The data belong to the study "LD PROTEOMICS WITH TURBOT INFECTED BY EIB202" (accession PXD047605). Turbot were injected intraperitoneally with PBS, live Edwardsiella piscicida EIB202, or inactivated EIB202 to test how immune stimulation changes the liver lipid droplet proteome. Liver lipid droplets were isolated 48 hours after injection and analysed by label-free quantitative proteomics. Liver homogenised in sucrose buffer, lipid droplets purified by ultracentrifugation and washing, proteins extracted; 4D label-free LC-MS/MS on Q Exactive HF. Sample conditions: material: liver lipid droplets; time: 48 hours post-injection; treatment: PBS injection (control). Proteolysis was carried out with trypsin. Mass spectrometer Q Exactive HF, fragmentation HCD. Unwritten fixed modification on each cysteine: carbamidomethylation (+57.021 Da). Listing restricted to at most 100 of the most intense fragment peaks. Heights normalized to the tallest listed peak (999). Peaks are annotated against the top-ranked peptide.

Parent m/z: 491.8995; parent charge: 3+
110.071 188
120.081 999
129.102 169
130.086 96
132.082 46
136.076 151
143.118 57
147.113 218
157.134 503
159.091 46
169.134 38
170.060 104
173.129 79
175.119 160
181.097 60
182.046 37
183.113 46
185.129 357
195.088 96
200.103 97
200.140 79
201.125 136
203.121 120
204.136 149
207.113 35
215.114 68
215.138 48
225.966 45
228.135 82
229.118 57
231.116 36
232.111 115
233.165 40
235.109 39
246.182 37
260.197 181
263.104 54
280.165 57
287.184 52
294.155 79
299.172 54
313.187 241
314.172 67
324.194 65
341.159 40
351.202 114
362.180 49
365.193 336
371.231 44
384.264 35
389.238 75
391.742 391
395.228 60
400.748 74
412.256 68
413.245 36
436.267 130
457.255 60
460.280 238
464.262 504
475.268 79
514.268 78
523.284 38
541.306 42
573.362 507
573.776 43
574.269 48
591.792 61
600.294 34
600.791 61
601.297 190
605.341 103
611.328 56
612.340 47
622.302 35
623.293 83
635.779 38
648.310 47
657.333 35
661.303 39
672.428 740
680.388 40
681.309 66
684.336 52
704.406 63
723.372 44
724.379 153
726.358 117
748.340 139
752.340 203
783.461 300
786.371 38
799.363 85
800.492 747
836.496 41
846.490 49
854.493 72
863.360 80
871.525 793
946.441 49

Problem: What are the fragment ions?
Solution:
147.11	y1 +K
204.14	y2 +G
351.20	y3 +F
514.27	y4 +Y
601.30	y5 +S
748.34	y6 +M(+15.99)
863.36	y7 +D
195.09	b2 +HG
294.16	b3 +V
365.19	b4 +A
464.26	b5 +V
611.33	b6 +F
726.36	b7 +D
635.78	b11++
129.10	y1-H2O
130.09	y1-NH3
684.34	y6-CH4SO
799.36	y7-CH4SO
436.27	a5
228.14	internal-GVA
110.07	immonium H
120.08	immonium F
136.08	immonium Y

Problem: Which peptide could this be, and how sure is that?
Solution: HGVAVFDM(+15.99)SYFGK (almost certain)

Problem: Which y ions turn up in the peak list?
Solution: y1, y2, y3, y4, y5, y6 and y7.

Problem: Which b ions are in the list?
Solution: b2, b3, b4, b5, b6, b7 and b11.